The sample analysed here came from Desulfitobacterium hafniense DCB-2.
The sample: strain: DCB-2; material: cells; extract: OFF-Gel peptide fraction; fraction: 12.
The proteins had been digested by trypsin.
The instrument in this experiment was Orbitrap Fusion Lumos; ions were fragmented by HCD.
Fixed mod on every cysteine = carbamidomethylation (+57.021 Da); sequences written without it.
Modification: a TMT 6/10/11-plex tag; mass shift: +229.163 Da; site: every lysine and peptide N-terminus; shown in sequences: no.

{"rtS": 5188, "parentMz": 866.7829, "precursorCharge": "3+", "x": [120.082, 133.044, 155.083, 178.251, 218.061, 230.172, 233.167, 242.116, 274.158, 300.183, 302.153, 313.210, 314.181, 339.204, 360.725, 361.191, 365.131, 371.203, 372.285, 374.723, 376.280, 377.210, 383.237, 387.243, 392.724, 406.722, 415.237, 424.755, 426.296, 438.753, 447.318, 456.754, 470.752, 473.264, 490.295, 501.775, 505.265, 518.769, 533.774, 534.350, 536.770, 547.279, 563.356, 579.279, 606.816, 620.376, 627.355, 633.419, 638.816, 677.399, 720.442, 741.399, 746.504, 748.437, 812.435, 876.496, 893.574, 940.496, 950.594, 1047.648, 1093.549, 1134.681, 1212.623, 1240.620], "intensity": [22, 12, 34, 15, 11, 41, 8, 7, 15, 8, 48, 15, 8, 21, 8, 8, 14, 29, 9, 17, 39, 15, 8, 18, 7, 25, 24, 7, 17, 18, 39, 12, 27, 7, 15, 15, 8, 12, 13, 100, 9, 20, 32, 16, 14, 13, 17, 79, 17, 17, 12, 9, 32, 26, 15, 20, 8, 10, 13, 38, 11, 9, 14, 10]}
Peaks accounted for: 120.082 Imm-F; 133.044 Imm-C(cam); 155.083 internal PG; 218.061 internal CG; 230.172 intact tag; 242.116 internal SPG; 302.153 internal PGF; 314.181 b3²⁺; 365.131 internal CGF; 371.203 b5²⁺; 376.280 y1; 377.210 b1; 406.722 b6²⁺; 415.237 internal PGFI; 426.296 b2-CH4SO; 447.318 y2; 470.752 b7²⁺; 490.295 b2; 534.350 y3; 563.356 b3-CH4SO; 579.279 b9²⁺; 620.376 b4-CH4SO; 627.355 b3; 633.419 y4; 677.399 b5-CH4SO; 741.399 b5; 746.504 y5; 748.437 b6-CH4SO; 812.435 b6; 876.496 b7-CH4SO; 893.574 y6; 940.496 b7; 950.594 y7; 1047.648 y8; 1093.549 b9-CH4SO; 1134.681 y9; 1240.620 b10-CH4SO
Candidate: M[Oxidation]IHGGAQCGFCSPGFIVSAK, probability 0.99
Modifications: oxidation on M1
Elemental formula: C108[13C]8H182N28[15N]2O31S3
Calculated mass: 2597.2959 Da
Precursor error: +11.9 ppm
Explained intensity: 73%
Backbone bonds with an ion: 16 of 19
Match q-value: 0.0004
From protein: Aldehyde oxidase and xanthine dehydrogenase molybdopterin binding (Dhaf_3146, B8G1B6)
Protein positions: 93-112
Species: Desulfitobacterium hafniense
Cleavage: one end was not made by the enzyme
Order not shown by the fragments: C8-G9, F10-C11